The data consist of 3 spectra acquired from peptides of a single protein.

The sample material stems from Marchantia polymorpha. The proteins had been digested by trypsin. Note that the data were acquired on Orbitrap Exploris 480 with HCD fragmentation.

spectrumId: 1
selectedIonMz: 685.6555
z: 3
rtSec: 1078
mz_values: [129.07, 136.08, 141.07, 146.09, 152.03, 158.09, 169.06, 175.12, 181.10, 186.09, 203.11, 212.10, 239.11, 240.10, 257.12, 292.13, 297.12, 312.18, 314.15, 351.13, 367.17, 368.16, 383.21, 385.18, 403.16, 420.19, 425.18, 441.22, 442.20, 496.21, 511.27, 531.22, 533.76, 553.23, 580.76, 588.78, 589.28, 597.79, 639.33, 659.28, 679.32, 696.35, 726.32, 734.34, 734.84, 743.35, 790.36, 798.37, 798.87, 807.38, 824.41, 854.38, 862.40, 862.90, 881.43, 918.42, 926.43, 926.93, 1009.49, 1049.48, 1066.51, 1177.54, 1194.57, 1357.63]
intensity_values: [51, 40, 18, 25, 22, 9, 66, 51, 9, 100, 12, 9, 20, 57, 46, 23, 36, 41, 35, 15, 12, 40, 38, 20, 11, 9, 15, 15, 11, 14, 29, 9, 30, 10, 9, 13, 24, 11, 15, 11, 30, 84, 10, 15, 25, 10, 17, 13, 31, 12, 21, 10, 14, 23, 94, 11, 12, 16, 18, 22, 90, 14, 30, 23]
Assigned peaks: 136.08 imm. Y, 158.09 a2, 169.06 b2-NH3, 175.12 y1, 186.09 b2, 257.12 int(QQ), 292.13 int(QY), 297.12 b3-NH3, 312.18 y2, 314.15 b3, 383.21 y3, 385.18 int(QQQ), 420.19 int(QQY), 425.18 b4-NH3, 441.22 y8++, 442.20 b4, 511.27 y4, 533.76 y10++, 553.23 b5-NH3, 589.28 y11-NH3++, 597.79 y11++, 639.33 y5, 679.32 y12++, 696.35 y6, 734.84 y13-NH3++, 743.35 y13++, 798.87 y14-NH3++, 807.38 y14++, 824.41 y7, 862.90 y15-NH3++, 881.43 y8, 926.93 y16-NH3++, 1009.49 y9, 1049.48 y10-NH3, 1066.51 y10, 1177.54 y11-NH3, 1194.57 y11, 1357.63 y12
Rank 1: GQQQQQYQGQGQGQQAHR
Match confidence: near certain, 99%
Also possible: n/a

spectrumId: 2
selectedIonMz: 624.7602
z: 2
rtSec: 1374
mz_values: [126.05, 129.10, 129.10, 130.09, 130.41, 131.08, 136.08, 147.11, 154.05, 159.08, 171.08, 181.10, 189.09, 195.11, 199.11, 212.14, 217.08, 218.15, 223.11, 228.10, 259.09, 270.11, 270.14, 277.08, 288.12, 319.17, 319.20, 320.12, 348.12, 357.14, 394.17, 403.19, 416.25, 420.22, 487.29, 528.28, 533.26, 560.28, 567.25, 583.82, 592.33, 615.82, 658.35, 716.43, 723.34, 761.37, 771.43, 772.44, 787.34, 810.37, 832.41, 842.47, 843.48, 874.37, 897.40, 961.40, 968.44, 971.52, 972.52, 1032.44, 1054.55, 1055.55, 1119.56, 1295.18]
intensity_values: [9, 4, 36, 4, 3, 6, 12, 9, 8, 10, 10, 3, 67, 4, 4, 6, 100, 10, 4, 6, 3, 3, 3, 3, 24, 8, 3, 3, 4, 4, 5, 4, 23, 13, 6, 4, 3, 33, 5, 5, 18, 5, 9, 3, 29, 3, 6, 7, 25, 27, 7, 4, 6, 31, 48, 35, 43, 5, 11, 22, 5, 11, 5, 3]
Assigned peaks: 131.08 int(AS-CO), 136.08 imm. Y, 159.08 int(AS), 189.09 a2, 217.08 b2, 270.11 b3-H2O, 288.12 b3, 319.17 y3, 357.14 b4-H2O, 394.17 y7++, 403.19 y4-NH3, 420.22 y4, 560.28 y6-CH4SO, 567.25 y5, 723.34 y7-CH4SO, 787.34 y7, 810.37 y8-CH4SO, 874.37 y8, 897.40 y9-CH4SO, 961.40 y9, 968.44 y10-CH4SO, 1032.44 y10
Rank 1: SEASSYGM(ox)TGSR
Match confidence: near certain, 99%
Also possible: n/a

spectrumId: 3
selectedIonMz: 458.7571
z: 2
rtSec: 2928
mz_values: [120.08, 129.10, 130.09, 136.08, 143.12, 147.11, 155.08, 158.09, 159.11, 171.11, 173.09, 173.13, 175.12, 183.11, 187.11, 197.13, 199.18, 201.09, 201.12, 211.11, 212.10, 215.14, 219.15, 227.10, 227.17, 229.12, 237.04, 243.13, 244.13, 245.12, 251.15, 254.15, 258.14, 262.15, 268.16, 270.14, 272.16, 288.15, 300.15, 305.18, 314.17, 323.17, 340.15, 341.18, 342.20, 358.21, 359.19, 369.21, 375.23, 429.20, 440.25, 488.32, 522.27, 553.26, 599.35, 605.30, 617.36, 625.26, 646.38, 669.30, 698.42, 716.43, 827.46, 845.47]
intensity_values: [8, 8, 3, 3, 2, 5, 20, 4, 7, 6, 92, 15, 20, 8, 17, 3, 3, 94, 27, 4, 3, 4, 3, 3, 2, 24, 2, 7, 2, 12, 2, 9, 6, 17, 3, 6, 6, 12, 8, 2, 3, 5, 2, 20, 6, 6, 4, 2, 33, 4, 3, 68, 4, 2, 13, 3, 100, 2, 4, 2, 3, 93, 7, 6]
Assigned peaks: 158.09 y1-NH3, 173.09 a2, 173.13 int(IS-CO), 175.12 y1, 183.11 int(IS-H2O), 199.18 int(II-CO), 201.09 b2, 201.12 int(IS), 211.11 int(EV-H2O), 215.14 int(EI-CO), 227.17 int(II), 229.12 int(EV), 243.13 int(EI), 245.12 y2-NH3, 262.15 y2, 272.16 a3, 300.15 b3, 342.20 int(VEI), 358.21 y3-NH3, 375.23 y3, 429.20 b4, 488.32 y4, 599.35 y5-H2O, 617.36 y5, 698.42 y6-H2O, 716.43 y6, 827.46 y7-H2O, 845.47 y7
Rank 1: AEVEIISR
Match confidence: near certain, 99%
Also possible: n/a

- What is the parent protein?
  non-specific serine/threonine protein kinase (AXG93_4170s1090, A0A176VL24).

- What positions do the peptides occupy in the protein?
  SEASSYGMTGSR (123-134), AEVEIISR (243-250), GQQQQQYQGQGQGQQAHR (559-576).

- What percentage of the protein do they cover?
  38 of 725 residues (5%).